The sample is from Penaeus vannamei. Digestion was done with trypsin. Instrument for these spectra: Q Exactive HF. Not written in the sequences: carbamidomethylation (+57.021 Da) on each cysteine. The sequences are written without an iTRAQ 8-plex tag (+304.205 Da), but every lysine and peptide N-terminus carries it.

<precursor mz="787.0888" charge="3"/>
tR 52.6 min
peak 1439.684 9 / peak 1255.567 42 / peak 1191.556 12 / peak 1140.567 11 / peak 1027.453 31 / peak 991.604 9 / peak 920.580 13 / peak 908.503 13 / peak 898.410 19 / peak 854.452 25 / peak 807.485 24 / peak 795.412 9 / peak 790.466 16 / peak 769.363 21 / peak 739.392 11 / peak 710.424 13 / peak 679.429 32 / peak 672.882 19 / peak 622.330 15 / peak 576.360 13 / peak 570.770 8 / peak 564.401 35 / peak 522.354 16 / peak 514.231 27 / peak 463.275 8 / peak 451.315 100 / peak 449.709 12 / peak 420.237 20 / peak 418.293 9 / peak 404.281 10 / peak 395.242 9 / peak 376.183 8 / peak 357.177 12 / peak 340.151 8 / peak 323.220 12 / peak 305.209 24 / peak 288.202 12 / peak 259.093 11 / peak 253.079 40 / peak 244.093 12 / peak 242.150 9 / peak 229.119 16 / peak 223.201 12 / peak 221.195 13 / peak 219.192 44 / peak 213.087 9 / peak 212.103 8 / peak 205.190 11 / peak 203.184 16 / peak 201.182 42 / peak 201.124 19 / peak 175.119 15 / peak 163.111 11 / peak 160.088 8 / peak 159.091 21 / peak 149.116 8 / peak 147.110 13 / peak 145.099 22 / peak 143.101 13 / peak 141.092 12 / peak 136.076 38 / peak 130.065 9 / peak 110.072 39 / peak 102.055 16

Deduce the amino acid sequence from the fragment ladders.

Precursor neutral mass is 2358.245 Da (m/z 787.0888, charge state 3+).

Starting from water plus a proton (19.018), the y series reads from the C-terminus:
y1 451.315: +432.297 = K(+304.21)
y2 564.401: +113.086 = L/I
y3 679.429: +115.028 = D
y4 807.485: +128.056 = Q
y5 920.580: +113.095 = L/I
y6 991.604: +71.024 = A
Gap between the last y ion and the whole peptide (MH+): 1367.65 = a gap (residues unknown)

b series | from N-terminus | start H+ (1.007):
b1 420.237: +419.230 = D with the terminal +304.21
b3 622.330: +202.093 = a mass that would fit A + M, or T + T
b4 769.363: +147.033 = M(+15.99)
b5 898.410: +129.047 = E
b6 1027.453: +129.043 = E
b8 1255.567: +228.114 = a mass that would fit D + L/I, or E + V
b10 1439.684: +184.117 = a mass that would fit A + L/I

Given the precursor mass, the b ion at 1255.567 and the y ion at 991.604 break bonds that are 113.09 apart: L/I

These singly charged ions give only part of the sequence: D[202.093]M[Oxidation]EE[228.114]LALQDLK. Each L may be isoleucine.

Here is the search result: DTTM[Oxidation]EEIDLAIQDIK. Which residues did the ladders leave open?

- TT: calculated 202.095, observed 202.093
- ID: calculated 228.111, observed 228.114
The peptide's calculated mass is 2358.245 Da.

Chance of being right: 99%
Ion assignments:
- y1 +K, 451.315
- y2 +I, 564.401
- y3 +D, 679.429
- y4 +Q, 807.485
- y5 +I, 920.580
- y6 +A, 991.604
- b1 +D, 420.237
- b3 +TT, 622.330
- b4 +M[Oxidation], 769.363
- b5 +E, 898.410
- b6 +E, 1027.453
- b8 +ID, 1255.567
- b10 +LA, 1439.684
- y4-NH3, 790.466
- y4-H2O(2+), 395.242
- internal-IQD, 357.177
- imm E, 102.055
- tag ion, 305.209